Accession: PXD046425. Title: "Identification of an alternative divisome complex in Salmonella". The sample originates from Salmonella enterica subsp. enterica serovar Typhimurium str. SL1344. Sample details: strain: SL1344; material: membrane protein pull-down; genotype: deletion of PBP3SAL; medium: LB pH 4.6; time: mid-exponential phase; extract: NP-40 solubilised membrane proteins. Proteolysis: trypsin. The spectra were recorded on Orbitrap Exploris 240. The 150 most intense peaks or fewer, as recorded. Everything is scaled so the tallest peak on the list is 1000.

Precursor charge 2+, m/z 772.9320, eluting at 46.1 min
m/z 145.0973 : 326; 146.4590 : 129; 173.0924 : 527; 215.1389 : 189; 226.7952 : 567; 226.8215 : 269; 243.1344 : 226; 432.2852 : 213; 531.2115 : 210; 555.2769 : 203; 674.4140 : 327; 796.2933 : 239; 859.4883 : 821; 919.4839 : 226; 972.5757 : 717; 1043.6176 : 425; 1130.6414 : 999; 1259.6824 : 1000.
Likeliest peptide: TAIESALNALETALK
Posterior probability: 0.99
Mods: none; Chemical formula: C67H117N17O24; Theoretical neutral mass: 1543.8457 Da; Bonds covered: 8 of 14
Fragment ions:
432.2852	y4
674.4140	y6
859.4883	y8
972.5757	y9
1043.6176	y10
1130.6414	y11
1259.6824	y12
173.0924	b2
555.2769	b6-H2O
145.0973	a2
215.1389	IE-CO internal
243.1344	IE internal